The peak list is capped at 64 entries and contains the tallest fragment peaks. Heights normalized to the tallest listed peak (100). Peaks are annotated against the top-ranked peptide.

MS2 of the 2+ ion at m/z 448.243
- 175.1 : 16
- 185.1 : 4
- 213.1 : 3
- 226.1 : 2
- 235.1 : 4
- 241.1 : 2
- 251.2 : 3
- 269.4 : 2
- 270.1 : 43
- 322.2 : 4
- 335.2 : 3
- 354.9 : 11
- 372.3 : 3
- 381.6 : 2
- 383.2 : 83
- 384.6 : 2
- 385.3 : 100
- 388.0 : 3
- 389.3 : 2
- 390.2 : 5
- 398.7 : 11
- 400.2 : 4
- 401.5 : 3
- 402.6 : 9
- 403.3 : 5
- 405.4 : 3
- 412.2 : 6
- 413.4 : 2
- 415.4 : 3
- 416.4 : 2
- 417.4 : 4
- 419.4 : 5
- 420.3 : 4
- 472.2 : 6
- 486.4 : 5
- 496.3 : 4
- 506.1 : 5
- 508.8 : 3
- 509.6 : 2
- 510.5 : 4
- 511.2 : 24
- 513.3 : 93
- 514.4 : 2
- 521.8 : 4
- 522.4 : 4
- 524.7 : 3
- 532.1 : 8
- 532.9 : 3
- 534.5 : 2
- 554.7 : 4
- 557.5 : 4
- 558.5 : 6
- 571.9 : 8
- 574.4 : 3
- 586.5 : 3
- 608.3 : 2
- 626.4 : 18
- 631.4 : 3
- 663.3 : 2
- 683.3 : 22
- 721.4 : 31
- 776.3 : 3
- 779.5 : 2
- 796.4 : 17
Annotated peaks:
y1 +R 175.1
y3 +AH 383.2
y4 +Q 511.2
y5 +D 626.4
b2 +RL 270.1
b3 +D 385.3
b4 +Q 513.3
b6 +AH 721.4
y5-H2O 608.3
b4-NH3 496.3
b4 iso1 514.4
Top hit: RLDQAHR, probability 0.70

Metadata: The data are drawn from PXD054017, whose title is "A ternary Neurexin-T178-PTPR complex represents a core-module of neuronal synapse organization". Organisms in this study: Mus musculus and Rattus norvegicus. Sample conditions: material: brain membrane fraction; treatment: affinity purification with anti-PTPRS; method: Orbitrap Elite, CID top10. Proteins were cut into peptides with trypsin. Precursors were fragmented using CID. Expect fragment mass errors of up to 0.5 m/z.